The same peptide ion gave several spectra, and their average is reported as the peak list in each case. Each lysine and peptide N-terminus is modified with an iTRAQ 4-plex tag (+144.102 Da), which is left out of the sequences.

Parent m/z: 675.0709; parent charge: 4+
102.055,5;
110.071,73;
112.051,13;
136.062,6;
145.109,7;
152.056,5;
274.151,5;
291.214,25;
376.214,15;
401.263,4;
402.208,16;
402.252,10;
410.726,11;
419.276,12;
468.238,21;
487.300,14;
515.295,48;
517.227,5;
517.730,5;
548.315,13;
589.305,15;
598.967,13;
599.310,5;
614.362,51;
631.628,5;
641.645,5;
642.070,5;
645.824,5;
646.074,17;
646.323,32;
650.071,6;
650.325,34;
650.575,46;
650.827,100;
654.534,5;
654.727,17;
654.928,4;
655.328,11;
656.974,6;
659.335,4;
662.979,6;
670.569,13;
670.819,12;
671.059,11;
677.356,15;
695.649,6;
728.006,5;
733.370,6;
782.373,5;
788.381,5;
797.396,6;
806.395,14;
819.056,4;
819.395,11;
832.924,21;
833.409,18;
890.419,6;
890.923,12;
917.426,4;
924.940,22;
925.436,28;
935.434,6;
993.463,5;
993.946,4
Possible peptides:
  EAGIVHS[+79.9663]DAEKEQEEEEQK [0.99]
Chemical formula: C101[13C]9H178N28[15N]3O45P | Matched intensity: 69% | Backbone bonds with an ion: 14 of 18 | Source protein: Pinin (Pnn, O35691) | Location: 340-358
Marked peaks: 102.055 (immonium E); 110.071 (immonium H); 145.109 (cleaved tag); 274.151 (b1); 291.214 (y1); 376.214 (b6^2); 401.263 (y2-18); 402.208 (b3); 402.252 (y2-17); 410.726 (b7-98^2); 419.276 (y2); 487.300 (a4); 515.295 (b4); 517.227 (b8^2); 517.730 (b8^2+i); 548.315 (y3); 614.362 (b5); 650.575 (precursor-98^4); 650.827 (precursor-98^4+i); 659.335 (y4-18); 670.569 (precursor-18^4); 670.819 (precursor-17^4); 671.059 (precursor-17^4+i); 677.356 (y4); 788.381 (y5-18); 797.396 (y10^2); 806.395 (y5); 832.924 (y11^2); 890.419 (y12^2); 890.923 (y12^2+i); 917.426 (y6-18); 924.940 (y13-98^2); 925.436 (y13-98^2+i); 935.434 (y6); 993.463 (y14-98^2)

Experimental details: The biological material was derived from Mus musculus. Fragmentation | HCD.